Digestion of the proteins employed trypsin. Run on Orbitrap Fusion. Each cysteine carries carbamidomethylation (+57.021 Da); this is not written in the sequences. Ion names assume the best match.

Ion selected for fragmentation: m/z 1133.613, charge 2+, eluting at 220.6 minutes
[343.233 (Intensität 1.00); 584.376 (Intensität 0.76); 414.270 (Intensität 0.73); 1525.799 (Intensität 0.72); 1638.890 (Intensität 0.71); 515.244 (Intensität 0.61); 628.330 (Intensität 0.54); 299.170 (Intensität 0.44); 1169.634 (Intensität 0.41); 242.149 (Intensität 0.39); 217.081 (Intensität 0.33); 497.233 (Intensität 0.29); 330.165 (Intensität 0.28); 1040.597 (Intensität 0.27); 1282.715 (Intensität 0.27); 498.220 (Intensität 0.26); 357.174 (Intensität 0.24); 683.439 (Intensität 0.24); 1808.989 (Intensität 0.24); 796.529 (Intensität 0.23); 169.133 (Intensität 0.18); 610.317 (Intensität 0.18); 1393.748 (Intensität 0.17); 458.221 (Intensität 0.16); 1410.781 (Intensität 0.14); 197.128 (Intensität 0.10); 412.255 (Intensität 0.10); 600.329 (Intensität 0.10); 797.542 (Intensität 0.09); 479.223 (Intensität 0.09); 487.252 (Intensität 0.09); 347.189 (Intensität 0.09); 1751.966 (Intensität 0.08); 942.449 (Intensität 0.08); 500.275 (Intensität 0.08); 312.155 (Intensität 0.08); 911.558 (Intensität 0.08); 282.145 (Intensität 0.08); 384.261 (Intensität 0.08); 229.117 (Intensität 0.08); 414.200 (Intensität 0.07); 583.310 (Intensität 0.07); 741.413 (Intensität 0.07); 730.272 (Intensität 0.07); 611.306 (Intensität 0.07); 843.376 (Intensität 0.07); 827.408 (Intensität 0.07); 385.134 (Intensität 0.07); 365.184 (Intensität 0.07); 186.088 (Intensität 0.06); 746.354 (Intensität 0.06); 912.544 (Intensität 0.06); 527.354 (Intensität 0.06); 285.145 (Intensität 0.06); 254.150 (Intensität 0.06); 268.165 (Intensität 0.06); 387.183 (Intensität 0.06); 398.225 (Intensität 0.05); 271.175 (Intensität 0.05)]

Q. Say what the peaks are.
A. internal-PV-CO at 169.133 | internal-QG at 186.088 | internal-PV at 197.128 | b2 at 217.081 | internal-DI at 229.117 | internal-IQ at 242.149 | internal-APV at 268.165 | internal-IQG at 299.170 | b3-H2O at 312.155 | b3 at 330.165 | y3 at 343.233 | internal-DIQ at 357.174 | internal-IQGI at 412.255 | internal-DIQG at 414.200 | y4 at 414.270 | b4 at 458.221 | a5 at 487.252 | b5-H2O at 497.233 | b5-NH3 at 498.220 | b5 at 515.244 | y5 at 527.354 | y6 at 584.376 | a6 at 600.329 | b6-H2O at 610.317 | b6-NH3 at 611.306 | b6 at 628.330 | y7 at 683.439 | b7 at 741.413 | y8 at 796.529 | y9 at 911.558 | y10 at 1040.597 | y11 at 1169.634 | y12 at 1282.715 | y13-NH3 at 1393.748 | y13 at 1410.781 | y14 at 1525.799 | y15 at 1638.890 | y16 at 1751.966 | y17 at 1808.989

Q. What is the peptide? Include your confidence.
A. TDIQGIIDQLEEDLVGLAPVK
Assignment confidence: firm